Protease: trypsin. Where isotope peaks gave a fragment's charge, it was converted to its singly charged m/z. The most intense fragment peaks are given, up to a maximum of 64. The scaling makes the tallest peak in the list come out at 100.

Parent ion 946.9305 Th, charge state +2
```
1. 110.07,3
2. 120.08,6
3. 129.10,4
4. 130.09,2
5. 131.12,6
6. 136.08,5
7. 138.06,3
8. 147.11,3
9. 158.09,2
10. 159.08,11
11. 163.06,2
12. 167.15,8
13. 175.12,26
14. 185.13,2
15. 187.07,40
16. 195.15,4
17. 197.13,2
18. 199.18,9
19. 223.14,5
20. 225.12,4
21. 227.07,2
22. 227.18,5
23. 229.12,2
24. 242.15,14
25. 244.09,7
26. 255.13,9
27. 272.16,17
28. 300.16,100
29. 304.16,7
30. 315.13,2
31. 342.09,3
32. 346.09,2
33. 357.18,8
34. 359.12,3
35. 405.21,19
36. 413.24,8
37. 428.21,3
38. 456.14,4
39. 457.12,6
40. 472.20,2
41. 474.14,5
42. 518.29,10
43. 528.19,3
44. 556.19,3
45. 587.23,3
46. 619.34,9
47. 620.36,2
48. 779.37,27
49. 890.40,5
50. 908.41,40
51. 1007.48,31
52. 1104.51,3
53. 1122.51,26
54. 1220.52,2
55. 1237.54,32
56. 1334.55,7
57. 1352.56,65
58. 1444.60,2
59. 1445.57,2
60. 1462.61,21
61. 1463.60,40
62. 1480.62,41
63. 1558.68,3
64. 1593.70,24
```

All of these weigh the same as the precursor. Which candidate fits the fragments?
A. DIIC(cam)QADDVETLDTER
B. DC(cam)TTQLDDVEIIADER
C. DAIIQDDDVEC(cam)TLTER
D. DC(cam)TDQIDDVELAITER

Answer: C, DAIIQDDDVEC(cam)TLTER.

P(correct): 99%
Ions assigned: y_1-NH3 (158.09) | a_2 (159.08) | y_1 (175.12) | AI internal (185.13) | b_2 (187.07) | II-CO internal (199.18) | II internal (227.18) | VE internal (229.12) | IQ internal (242.15) | QD internal (244.09) | a_3 (272.16) | b_3 (300.16) | y_2 (304.16) | DDD internal (346.09) | IQD internal (357.18) | QDD internal (359.12) | y_3 (405.21) | b_4 (413.24) | IQDD internal (472.20) | QDDD internal (474.14) | y_4 (518.29) | y_5 (619.34) | y_6 (779.37) | y_7-H2O (890.40) | y_7 (908.41) | y_8 (1007.48) | y_9-H2O (1104.51) | y_9 (1122.51) | y_10-NH3 (1220.52) | y_10 (1237.54) | y_11-H2O (1334.55) | y_11 (1352.56) | y_12-H2O (1462.61) | y_12-NH3 (1463.60) | y_12 (1480.62) | y_13 (1593.70)